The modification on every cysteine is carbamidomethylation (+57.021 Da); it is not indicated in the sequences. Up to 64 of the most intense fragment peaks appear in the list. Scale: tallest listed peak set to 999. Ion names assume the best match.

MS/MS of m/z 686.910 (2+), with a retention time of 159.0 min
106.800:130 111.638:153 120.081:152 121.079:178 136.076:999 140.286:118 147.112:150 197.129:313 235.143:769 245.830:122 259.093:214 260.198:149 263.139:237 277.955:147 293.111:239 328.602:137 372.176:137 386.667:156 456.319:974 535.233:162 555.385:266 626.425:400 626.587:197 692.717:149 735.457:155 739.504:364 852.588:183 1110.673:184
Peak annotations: 147.112: y1 +K; 260.198: y2 +I; 456.319: y4 +PV; 555.385: y5 +V; 626.425: y6 +A; 739.504: y7 +L; 852.588: y8 +L; 1110.673: y10 +EE; 263.139: b2 +VY; 235.143: a2; 197.129: int VP; 259.093: int EE; 293.111: int YE; 372.176: int EEL; 136.076: Y immonium
Best match: VYEELLAVPVIK [near certain]
Mods: none | Formula: C66H109N13O18 | Theoretical neutral mass: 1371.8014 Da | Matched intensity: 74% | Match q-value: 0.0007 | Protein: proline--tRNA ligase (LOC112279202, A0A2K1L033) | Protein positions: 257-268 | Measured neutral mass: 1371.805 Da | Residues whose order the peaks leave open: V1-Y2, P9-V10

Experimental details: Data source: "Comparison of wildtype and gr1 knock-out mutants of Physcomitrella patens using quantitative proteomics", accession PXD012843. The material is from Physcomitrium patens. 15N metabolic labelling of protonema, mill homogenisation, SDS extraction, FASP tryptic digestion; nanoLC C18 50 cm gradient on Q Exactive Plus, positive mode, top-12 HCD data-dependent acquisition. Experimental condition: material: protonema; treatment: high light; time: 1 h; mixed genotypes: wild type background (plastid roGFP2 sensor line) and gr1 knockout. Enzyme: trypsin. Acquired with HCD fragmentation.